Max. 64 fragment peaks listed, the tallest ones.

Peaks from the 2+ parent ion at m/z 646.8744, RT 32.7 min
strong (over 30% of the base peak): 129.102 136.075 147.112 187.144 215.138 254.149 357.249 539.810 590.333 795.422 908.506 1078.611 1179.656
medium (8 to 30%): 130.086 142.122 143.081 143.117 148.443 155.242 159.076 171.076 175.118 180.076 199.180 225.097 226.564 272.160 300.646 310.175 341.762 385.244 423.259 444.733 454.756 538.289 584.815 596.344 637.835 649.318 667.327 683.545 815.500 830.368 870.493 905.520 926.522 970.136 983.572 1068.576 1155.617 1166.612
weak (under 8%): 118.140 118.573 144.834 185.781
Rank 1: ITGILKEDLYK, 99%
PTMs: none
Elemental formula: C60H101N13O18
Calculated mass: 1291.7388 Da
Bond coverage: 10 of 10
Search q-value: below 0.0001
Protein match: Uncharacterized protein (Fjoh_3334, A5FEL5)
Taxon: Flavobacterium johnsoniae
Neutral mass: 1291.734 Da
Explained peaks: 129.10 (y(1)-H2O), 130.09 (y(1)-NH3), 136.08 (imm. Y), 147.11 (y(1)), 159.08 (int TG), 187.14 (a(2)), 215.14 (b(2)), 254.15 (b(3)-H2O), 272.16 (b(3)), 310.18 (y(2)), 357.25 (a(4)), 385.24 (b(4)), 423.26 (y(3)), 454.76 (y(7)++), 538.29 (y(4)), 539.81 (y(9)++), 590.33 (y(10)++), 649.32 (y(5)-H2O), 667.33 (y(5)), 795.42 (y(6)), 870.49 (b(8)), 908.51 (y(7)), 983.57 (b(9)), 1078.61 (y(9)), 1179.66 (y(10))

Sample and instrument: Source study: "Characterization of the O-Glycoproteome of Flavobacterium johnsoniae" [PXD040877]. Organism(s): Flavobacterium johnsoniae UW101. Sample conditions: strain: UW101; extract: SDS-PAGE gel bands, trypsin digest. The peptides result from digestion with trypsin. Which instrument? Orbitrap Fusion Lumos.